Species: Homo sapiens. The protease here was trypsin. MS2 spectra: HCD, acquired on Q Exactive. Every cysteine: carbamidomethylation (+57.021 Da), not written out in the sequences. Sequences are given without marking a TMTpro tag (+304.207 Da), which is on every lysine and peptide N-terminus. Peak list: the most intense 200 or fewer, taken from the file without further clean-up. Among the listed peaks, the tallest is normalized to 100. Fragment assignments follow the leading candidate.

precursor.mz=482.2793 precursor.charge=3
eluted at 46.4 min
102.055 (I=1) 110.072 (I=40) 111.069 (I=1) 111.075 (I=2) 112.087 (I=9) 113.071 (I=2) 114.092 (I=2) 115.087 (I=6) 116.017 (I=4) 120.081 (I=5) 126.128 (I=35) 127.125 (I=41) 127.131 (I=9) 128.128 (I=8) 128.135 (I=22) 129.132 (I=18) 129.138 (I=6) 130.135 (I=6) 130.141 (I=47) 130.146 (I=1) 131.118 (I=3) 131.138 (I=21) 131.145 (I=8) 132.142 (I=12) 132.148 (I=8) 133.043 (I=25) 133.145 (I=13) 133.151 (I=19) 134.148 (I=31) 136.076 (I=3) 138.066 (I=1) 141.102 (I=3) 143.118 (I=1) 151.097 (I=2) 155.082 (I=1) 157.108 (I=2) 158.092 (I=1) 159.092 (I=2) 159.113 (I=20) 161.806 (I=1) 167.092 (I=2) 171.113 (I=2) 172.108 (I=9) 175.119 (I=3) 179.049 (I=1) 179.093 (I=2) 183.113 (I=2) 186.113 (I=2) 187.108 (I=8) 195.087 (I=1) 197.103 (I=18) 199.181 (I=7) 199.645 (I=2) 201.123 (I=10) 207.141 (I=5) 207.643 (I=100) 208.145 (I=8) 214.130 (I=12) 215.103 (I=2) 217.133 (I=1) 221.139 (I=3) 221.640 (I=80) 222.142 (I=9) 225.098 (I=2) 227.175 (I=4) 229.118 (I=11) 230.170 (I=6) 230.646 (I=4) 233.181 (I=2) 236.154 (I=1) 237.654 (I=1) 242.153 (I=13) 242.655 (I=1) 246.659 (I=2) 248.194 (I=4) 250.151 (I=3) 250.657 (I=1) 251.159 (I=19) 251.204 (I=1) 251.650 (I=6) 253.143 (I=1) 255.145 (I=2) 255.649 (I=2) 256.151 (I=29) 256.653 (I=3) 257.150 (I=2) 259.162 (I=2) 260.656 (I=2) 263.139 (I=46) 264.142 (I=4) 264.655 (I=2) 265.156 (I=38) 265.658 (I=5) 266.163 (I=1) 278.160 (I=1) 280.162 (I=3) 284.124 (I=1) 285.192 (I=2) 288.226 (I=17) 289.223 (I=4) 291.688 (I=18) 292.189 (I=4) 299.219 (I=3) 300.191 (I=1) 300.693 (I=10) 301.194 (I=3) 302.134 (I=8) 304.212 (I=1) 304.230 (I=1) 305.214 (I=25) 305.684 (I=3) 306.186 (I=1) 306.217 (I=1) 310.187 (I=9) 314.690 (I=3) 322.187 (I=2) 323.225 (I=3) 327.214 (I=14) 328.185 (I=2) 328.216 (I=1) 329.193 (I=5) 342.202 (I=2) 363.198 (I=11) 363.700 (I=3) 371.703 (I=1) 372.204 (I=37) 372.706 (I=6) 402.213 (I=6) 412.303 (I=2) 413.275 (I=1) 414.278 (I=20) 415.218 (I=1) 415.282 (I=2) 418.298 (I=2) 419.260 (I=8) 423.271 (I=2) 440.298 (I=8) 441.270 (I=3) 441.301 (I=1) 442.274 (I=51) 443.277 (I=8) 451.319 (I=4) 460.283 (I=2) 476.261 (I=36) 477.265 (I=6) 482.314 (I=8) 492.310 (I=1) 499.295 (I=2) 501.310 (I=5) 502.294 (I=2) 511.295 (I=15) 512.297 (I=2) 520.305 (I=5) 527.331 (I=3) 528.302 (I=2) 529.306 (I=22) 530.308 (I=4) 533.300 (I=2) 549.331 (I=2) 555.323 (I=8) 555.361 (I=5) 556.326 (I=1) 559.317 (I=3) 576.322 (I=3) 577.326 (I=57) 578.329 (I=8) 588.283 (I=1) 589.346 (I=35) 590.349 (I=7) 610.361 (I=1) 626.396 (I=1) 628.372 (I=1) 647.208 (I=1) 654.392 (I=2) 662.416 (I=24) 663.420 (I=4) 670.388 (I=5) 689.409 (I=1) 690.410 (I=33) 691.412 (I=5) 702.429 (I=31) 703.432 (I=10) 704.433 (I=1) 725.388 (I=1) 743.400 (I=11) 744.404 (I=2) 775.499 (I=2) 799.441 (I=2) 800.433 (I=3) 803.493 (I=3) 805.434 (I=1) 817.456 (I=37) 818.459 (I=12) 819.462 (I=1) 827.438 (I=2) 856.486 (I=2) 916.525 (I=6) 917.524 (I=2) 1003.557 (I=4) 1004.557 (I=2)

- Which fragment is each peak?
  m/z 263.139: y2 +PF
m/z 476.261: y4 +GR
m/z 589.346: y5 +I
m/z 702.429: y6 +L
m/z 817.456: y7 +D
m/z 916.525: y8 +V
m/z 1003.557: y9 +S
m/z 442.274: b1 +H
m/z 221.640: b1^2
m/z 529.306: b2 +S
m/z 265.156: b2^2
m/z 628.372: b3 +V
m/z 314.690: b3^2
m/z 743.400: b4 +D
m/z 372.204: b4^2
m/z 856.486: b5 +L
m/z 402.213: y3-NH3
m/z 799.441: y7-H2O
m/z 800.433: y7-NH3
m/z 511.295: b2-H2O
m/z 256.151: b2-H2O^2
m/z 610.361: b3-H2O
m/z 305.684: b3-H2O^2
m/z 725.388: b4-H2O
m/z 363.198: b4-H2O^2
m/z 414.278: a1
m/z 501.310: a2
m/z 143.118: int(IG-CO)
m/z 159.113: int(SV-CO)
m/z 171.113: int(IG)
m/z 187.108: int(SV)
m/z 199.181: int(LI-CO)
m/z 201.123: int(DL-CO)
m/z 214.130: int(GR)
m/z 215.103: int(VD)
m/z 227.175: int(LI)
m/z 229.118: int(DL)
m/z 284.124: int(SVD-H2O)
m/z 302.134: int(SVD)
m/z 327.214: int(IGR)
m/z 328.185: int(VDL)
m/z 342.202: int(DLI)
m/z 415.218: int(SVDL)
m/z 440.298: int(LIGR)
m/z 441.270: int(VDLI)
m/z 110.072: Imm-H
m/z 112.087: Imm-R-NH3
m/z 120.081: Imm-F
m/z 305.214: tag ion
m/z 126.128: reporter
m/z 127.125: reporter
m/z 127.131: reporter
m/z 128.128: reporter
m/z 128.135: reporter
m/z 129.132: reporter
m/z 129.138: reporter
m/z 130.135: reporter
m/z 130.141: reporter
m/z 130.146: reporter
m/z 131.138: reporter
m/z 131.145: reporter
m/z 132.142: reporter
m/z 132.148: reporter
m/z 133.145: reporter
m/z 133.151: reporter
m/z 134.148: reporter
m/z 111.075: Imm-H isotope
m/z 222.142: b1^2 isotope
m/z 256.653: b2-H2O^2 isotope
m/z 264.142: y2 isotope
m/z 265.658: b2^2 isotope
m/z 306.186: b3-H2O^2 isotope
m/z 306.217: tag ion isotope
m/z 328.216: int(IGR) isotope
m/z 363.700: b4-H2O^2 isotope
m/z 372.706: b4^2 isotope
m/z 415.282: a1 isotope
m/z 441.301: int(LIGR) isotope
m/z 443.277: b1 isotope
m/z 477.265: y4 isotope
m/z 512.297: b2-H2O isotope
m/z 530.308: b2 isotope
m/z 590.349: y5 isotope
m/z 703.432: y6 isotope
m/z 704.433: y6 2nd isotope
m/z 744.404: b4 isotope
m/z 818.459: y7 isotope
m/z 819.462: y7 2nd isotope
m/z 917.524: y8 isotope
m/z 1004.557: y9 isotope

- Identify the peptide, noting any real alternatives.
  HSVDLIGRPF
Posterior probability: 99%

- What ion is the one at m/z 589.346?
  At m/z 589.346 the ion is y5, which denotes the last 5 residues (IGRPF), charge 1+.

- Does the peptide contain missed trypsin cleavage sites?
  No.

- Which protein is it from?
  tRNA (adenine(58)-N(1))-methyltransferase catalytic subunit TRMT61A (TRMT61A, Q96FX7), residues 45 to 54.

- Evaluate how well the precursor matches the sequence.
  The calculated m/z equals 482.2792; accordingly, the error equals +0.1 ppm.